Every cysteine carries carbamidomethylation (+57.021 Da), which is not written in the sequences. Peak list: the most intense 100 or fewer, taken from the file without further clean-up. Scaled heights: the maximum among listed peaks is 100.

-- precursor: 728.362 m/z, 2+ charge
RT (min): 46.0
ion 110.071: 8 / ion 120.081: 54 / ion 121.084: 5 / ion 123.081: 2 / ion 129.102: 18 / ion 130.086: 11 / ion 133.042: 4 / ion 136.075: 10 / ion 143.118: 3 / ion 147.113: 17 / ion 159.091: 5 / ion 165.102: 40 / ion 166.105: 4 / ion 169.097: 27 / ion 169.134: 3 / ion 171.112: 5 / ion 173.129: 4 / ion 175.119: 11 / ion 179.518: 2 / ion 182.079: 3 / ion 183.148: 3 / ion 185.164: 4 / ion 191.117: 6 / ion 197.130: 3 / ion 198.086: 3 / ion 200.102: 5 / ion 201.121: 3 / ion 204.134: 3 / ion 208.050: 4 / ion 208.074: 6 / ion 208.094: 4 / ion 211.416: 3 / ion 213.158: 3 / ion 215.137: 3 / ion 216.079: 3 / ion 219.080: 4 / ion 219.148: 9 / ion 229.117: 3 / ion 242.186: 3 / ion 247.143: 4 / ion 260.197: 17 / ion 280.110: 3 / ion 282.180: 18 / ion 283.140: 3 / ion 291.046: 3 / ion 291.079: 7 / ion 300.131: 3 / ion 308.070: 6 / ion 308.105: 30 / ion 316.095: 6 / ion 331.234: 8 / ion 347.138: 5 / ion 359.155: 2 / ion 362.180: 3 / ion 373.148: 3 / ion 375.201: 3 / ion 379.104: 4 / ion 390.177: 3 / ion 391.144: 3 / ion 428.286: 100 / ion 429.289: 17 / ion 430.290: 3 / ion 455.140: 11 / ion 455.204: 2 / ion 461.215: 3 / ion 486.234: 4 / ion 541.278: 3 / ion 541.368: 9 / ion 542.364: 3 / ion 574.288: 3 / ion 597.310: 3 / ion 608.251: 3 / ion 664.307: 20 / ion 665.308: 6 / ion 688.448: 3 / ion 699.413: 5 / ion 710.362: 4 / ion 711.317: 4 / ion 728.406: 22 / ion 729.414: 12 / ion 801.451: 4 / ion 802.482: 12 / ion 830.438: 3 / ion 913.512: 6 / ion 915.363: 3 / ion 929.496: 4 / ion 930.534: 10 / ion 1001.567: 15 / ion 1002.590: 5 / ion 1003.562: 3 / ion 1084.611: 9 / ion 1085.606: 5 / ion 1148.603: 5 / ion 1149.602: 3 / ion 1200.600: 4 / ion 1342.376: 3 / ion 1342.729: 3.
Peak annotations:
y1 +K	147.11
y2 +I	260.20
y3 +A	331.23
y4 +P	428.29
y5 +I	541.37
y6 +F	688.45
y7 +N	802.48
y8 +Q	930.53
y9 +A	1001.57
y10 +M[+15.9949]	1148.60
b2 +FC	308.11
b3 +M[+15.9949]	455.14
b7	915.36
y1-18	129.10
y1-17	130.09
y2-18	242.19
y8-17	913.51
y10-64	1084.61
b3-64	391.14
a2	280.11
int(PA)	169.10
int(AQ)	200.10
int(M[+15.9949]A)	219.08
int(IPA)	282.18
int(CM[+15.9949])	308.07
int(M[+15.9949]AQ)	347.14
int(NFI)	375.20
int(QNF)	390.18
int(AQNF)	461.22
Imm-F	120.08
Imm-C(cam)	133.04
Imm-F 13C	121.08
y4 13C	429.29
y4 13C2	430.29
y10-64 13C	1085.61
y10 13C	1149.60
ID: FCM[+15.9949]AQNFIPAIK
Probability correct: 0.50
Other candidates: FCM[+15.9949]AQNFLPAIK [0.50]

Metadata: Digestion of the proteins employed trypsin. Instrument: Q Exactive; fragmentation: HCD.